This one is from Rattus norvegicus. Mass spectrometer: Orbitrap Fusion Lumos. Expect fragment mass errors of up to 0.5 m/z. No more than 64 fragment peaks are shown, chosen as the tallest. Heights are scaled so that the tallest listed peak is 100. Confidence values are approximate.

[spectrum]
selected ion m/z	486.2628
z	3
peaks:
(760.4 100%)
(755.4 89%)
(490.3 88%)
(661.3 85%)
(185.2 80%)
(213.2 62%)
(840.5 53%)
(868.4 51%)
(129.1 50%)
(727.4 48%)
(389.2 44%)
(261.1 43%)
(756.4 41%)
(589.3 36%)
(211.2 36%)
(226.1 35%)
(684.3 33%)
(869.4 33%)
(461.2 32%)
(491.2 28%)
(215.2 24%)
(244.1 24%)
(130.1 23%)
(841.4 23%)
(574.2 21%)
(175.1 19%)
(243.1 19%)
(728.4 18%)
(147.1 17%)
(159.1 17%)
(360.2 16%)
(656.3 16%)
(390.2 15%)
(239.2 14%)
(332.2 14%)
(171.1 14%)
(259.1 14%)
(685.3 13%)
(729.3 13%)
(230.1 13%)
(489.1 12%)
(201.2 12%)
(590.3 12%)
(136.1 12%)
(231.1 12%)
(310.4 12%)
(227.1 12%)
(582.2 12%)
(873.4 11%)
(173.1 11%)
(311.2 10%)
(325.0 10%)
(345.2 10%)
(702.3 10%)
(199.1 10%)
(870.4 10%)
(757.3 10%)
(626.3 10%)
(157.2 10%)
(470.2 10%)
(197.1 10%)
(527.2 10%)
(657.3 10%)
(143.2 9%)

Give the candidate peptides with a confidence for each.
[Acetyl]-SSDRPVALVTGANK, 99%

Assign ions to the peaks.
147.1 (y1) | 261.1 (y2) | 332.2 (y3) | 389.2 (y4) | 490.3 (y5) | 589.3 (y6) | 702.3 (y7) | 684.3 (b6) | 755.4 (b7) | 868.4 (b8) | 129.1 (y1-H2O) | 243.1 (y2-H2O) | 244.1 (y2-NH3) | 199.1 (b2-H2O) | 390.2 (y4 isotope) | 491.2 (y5 isotope) | 590.3 (y6 isotope) | 685.3 (b6 isotope) | 756.4 (b7 isotope) | 869.4 (b8 isotope)

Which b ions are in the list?
b6, b7 and b8.